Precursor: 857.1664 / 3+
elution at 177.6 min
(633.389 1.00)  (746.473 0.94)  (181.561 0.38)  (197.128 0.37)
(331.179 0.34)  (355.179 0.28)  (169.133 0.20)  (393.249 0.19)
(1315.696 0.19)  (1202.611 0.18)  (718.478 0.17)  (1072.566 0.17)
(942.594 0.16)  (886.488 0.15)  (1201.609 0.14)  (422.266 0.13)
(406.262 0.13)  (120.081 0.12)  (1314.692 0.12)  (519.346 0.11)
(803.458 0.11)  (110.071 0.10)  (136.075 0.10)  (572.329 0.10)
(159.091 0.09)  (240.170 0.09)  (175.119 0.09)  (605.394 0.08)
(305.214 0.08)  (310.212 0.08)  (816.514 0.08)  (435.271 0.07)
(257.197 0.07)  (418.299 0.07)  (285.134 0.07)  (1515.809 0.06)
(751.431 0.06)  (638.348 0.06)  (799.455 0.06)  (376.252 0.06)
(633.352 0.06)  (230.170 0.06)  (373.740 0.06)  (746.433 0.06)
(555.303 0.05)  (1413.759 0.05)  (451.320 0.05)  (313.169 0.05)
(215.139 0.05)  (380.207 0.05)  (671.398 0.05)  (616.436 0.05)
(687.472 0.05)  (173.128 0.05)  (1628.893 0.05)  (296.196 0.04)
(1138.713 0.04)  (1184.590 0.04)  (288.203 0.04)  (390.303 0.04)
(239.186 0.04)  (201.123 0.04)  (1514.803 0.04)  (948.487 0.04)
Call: (+304.21)-TLNIPVLTVIEWSQVHFLR
Est. probability: 0.99
Alternatives: none in contention
Mods: a TMTpro tag on the N-terminus | Chemical formula: C115[13C]7H194N28[15N]2O30 | Calculated mass: 2568.4753 Da | Error: +0.8 ppm | Explained intensity: 67% | Cleavages seen: 17 of 18 | Protein match: Lysosome membrane protein 2 (SCARB2, Q14108) | Residues: 135-153 | Neutral mass: 2568.477 Da | Order not fixed by the main ion series: P5-V6
Assignments:
110.07 → Imm-H
120.08 → Imm-F
159.09 → Imm-W
169.13 → PV-CO internal
173.13 → TV-CO internal
175.12 → y1
197.13 → PV internal
201.12 → TV internal
215.14 → LT internal
285.13 → HF internal
288.20 → y2
305.21 → whole tag
310.21 → IPV internal
406.26 → b1
435.27 → y3
519.35 → b2
555.30 → y4-NH3
572.33 → y4
605.39 → a3
633.39 → b3
671.40 → y5
718.48 → a4
746.47 → b4
799.46 → y6
886.49 → y7
942.59 → b6
1072.57 → y8
1138.71 → b8-H2O
1184.59 → y9-NH3
1201.61 → y9
1202.61 → y9 iso1
1314.69 → y10
1315.70 → y10 iso1
1413.76 → y11
1514.80 → y12
1515.81 → y12 iso1

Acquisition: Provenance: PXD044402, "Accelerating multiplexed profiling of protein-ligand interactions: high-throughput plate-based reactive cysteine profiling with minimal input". The biological source of the sample is Homo sapiens. Experimental condition: strain: HEK293T; material: cell lysate; extract: DBIA-labelled cysteine peptides, streptavidin enrichment. Proteins were subjected to digestion with trypsin. For these measurements the instrument was Orbitrap Eclipse and fragmentation was done by HCD.